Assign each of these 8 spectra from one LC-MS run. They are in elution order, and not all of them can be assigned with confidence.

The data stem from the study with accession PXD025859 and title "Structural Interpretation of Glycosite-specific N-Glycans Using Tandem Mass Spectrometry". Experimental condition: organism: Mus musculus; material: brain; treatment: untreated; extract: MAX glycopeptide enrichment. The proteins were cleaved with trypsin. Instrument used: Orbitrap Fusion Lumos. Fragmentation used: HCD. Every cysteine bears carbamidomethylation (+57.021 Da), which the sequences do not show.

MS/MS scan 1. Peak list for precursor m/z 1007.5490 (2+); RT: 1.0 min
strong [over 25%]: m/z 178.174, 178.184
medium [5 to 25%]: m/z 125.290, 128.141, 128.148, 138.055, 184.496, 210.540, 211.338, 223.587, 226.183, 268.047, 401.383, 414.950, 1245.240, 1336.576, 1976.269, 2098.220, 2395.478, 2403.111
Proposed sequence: unassigned

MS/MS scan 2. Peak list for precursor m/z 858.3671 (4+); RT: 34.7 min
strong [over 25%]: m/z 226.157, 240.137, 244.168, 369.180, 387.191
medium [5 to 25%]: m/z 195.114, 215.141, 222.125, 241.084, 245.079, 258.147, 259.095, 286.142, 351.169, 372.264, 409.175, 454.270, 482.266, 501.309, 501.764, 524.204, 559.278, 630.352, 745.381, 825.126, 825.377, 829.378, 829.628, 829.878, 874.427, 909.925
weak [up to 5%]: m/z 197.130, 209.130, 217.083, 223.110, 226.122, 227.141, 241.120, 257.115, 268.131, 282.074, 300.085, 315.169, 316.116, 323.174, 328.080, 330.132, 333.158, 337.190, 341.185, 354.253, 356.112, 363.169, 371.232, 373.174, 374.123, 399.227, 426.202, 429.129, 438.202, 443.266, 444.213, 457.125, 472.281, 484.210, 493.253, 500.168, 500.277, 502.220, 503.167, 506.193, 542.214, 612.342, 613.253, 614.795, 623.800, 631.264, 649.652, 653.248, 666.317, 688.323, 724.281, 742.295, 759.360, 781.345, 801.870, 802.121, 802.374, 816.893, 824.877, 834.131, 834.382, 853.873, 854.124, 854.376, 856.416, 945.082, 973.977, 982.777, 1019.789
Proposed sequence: no peptide assigned

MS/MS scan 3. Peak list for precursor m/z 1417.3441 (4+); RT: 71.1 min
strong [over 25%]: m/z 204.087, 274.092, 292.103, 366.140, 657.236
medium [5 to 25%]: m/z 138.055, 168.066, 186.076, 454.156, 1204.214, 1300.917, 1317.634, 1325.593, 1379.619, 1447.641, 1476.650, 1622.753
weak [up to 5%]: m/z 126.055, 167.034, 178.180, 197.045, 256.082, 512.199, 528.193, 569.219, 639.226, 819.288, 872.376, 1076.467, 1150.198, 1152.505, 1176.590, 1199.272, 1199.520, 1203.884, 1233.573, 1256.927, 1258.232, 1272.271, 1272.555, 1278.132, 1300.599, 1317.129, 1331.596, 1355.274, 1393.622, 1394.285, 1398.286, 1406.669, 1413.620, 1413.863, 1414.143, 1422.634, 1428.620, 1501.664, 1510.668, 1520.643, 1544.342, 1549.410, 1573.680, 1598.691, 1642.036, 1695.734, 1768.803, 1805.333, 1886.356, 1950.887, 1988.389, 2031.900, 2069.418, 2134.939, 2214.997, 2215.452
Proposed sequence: not identified

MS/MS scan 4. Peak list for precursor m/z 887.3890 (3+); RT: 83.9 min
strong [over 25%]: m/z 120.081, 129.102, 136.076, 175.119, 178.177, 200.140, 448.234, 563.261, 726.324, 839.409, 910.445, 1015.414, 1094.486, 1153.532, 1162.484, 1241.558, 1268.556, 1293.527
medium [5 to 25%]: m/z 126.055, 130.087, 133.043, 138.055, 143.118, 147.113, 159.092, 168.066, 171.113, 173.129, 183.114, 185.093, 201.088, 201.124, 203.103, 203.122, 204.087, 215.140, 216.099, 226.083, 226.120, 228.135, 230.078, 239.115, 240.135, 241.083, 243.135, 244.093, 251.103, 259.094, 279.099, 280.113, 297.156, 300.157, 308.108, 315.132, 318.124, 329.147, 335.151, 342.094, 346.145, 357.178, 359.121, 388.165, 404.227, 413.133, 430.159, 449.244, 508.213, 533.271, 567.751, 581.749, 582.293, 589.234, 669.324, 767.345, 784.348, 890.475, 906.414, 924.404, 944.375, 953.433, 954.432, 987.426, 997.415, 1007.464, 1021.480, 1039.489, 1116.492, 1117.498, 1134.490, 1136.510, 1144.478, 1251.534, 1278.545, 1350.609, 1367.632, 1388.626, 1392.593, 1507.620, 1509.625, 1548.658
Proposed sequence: no reliable match

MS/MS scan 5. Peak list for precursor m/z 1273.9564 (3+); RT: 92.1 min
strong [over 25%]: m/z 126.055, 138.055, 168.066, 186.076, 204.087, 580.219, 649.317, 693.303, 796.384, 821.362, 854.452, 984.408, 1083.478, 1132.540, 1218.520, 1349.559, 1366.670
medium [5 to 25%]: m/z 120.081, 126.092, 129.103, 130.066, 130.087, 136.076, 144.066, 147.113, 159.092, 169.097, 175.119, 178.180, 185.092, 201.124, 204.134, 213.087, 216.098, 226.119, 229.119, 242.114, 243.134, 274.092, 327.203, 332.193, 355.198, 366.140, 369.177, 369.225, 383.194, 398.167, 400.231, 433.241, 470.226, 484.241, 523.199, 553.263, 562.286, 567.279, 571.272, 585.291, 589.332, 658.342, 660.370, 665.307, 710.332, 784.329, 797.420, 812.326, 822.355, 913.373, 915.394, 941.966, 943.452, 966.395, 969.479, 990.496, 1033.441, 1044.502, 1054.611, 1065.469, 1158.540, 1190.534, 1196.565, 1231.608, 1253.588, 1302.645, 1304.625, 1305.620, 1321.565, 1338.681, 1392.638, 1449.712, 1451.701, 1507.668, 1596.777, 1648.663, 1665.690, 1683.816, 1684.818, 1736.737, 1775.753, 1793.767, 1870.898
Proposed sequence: VEMEDAHTAVIGLPSGLETWSFFAVYDGHAGSQVAK [0.99]
Chemical formula: C172H255N43O54S; Matched intensity: 32%; Residues the ladder does not order: V1-E2, M3-H7, P14-W20, G28-H29, G31-A35
Matched peaks:
y1 147.113
y6 589.332
y7 660.370
y9 854.452
y10 969.479
y11 1132.540
y12 1231.608
y13 1302.645
y14 1449.712
y15 1596.777
y16 1683.816
b2 229.119
b7 812.326
b8 913.373
b9 984.408
b10 1083.478
b11 1196.565
b12 1253.588
b13 1366.670
y1-H2O 129.103
y1-NH3 130.087
b9-H2O 966.395
b10-H2O 1065.469
a2 201.124
a7 784.329
a13 1338.681
int. AGS 216.098
int. PSG 242.114
int. GLPS 355.198
int. PSGLE 484.241
int. PSGLET 585.291
imm F 120.081
imm Y 136.076
imm W 159.092
y16 isotope 1684.818

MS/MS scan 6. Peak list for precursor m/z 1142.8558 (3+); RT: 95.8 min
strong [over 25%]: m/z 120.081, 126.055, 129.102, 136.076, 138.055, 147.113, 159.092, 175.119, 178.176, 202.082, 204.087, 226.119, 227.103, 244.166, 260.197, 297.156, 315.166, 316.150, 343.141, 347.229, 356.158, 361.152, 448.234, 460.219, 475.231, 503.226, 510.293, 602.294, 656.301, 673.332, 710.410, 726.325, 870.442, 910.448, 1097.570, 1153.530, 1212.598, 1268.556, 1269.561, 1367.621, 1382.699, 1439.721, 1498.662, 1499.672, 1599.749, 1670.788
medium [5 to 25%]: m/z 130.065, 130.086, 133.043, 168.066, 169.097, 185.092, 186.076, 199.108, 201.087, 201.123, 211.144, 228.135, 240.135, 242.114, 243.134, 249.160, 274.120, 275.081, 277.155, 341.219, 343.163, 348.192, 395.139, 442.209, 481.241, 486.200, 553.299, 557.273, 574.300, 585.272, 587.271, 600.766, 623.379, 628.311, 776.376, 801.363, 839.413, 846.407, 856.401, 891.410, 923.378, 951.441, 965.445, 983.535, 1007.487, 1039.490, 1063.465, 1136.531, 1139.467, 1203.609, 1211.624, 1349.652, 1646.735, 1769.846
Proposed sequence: none found
Several fragments fit a peptide of similar m/z: SSWVMTCAYAPSGNFVACGGLDNICSIYSLK [z=3] - y1 147.113, y2 260.197, y3 347.229, b3 361.152, b4 460.219, y4 510.293, y5 623.379, y6 710.410, y7 870.442, b8 923.378, y9 1097.570, y10 1212.598, y12 1382.699, y13 1439.721, y14 1599.749, y15 1670.788, y16 1769.846

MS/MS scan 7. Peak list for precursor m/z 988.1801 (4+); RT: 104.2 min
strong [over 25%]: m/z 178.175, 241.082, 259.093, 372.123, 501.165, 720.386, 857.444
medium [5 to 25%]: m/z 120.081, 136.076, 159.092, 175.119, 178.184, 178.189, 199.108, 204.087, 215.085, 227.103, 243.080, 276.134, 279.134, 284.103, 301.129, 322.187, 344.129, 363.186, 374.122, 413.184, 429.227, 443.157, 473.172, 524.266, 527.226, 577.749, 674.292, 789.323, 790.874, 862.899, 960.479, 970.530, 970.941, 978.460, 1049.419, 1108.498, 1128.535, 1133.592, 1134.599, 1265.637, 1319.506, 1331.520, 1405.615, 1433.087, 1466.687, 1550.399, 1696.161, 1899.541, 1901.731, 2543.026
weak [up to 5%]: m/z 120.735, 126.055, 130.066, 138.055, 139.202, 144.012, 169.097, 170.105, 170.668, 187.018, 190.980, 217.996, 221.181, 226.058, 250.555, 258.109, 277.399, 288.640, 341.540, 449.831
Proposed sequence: none found

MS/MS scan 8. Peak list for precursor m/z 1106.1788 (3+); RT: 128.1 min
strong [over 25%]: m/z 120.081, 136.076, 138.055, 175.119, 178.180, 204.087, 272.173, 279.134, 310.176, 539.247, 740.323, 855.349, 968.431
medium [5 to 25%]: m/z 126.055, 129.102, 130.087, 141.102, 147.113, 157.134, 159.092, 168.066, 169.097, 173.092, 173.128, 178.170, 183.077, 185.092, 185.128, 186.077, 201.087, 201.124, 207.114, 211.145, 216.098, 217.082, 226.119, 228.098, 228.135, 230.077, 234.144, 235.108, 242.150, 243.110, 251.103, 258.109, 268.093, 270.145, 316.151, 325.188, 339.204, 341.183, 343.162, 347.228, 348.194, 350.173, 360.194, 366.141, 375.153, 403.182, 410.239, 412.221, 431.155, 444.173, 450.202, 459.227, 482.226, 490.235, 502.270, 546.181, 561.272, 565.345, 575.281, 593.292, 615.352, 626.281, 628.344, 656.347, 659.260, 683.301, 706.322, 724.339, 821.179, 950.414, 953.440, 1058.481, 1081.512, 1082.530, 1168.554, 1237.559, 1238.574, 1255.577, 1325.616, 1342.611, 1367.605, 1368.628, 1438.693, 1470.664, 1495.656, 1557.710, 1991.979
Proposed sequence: LAYSSAMLSSAESSLDFSQSSSLLNGGSGGDYK [0.90]
Chemical formula: C140H218N36O55S; Matched intensity: 30%; Residues the ladder does not order: L1-A2, S4-A6, L8-A11, E12-N25, G30-D31
Matched peaks:
y1 147.113
y2 310.176
y4 482.226
y5 539.247
y6 626.281
y7 683.301
y8 740.323
b2 185.128
b3 348.194
b6 593.292
b7 724.339
b11 1082.530
y1-H2O 129.102
y1-NH3 130.087
y10-NH3 950.414
y13-NH3 1237.559
y31-H2O 2+ 1557.710
b6-H2O 575.281
b7-H2O 706.322
b14-H2O 1367.605
a2 157.134
int. GGD 230.077
int. SLD 316.151
int. SSAE 375.153
int. SSLD 403.182
int. FSQS 450.202
imm F 120.081
imm Y 136.076